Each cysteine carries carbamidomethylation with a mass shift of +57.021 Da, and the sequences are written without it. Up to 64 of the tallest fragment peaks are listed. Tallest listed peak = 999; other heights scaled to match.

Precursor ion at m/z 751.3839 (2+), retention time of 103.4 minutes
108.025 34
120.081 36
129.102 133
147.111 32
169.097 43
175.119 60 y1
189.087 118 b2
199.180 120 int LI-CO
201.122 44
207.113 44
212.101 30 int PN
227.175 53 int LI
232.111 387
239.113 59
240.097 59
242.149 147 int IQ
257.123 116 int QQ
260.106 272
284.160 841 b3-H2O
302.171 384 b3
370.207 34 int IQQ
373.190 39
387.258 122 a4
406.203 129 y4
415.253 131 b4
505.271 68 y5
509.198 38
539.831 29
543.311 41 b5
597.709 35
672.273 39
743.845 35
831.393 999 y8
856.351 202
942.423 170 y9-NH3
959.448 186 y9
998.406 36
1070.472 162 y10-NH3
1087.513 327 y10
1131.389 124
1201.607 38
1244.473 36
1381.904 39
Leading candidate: STLIQQPNDVSGSR (very high)
PTMs: none
Elemental formula: C61H104N20O24
Error: +0.0 ppm
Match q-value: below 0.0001
Measured neutral mass: 1500.753 Da
Stretches of unproven order: S1-T2, P7-D9, S11-S13

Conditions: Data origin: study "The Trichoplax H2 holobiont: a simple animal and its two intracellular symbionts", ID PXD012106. The sample is from Trichoplax sp. H2. Sample details: material: whole animals. The proteins were cleaved with trypsin. Note that the data were acquired on Q Exactive with HCD fragmentation.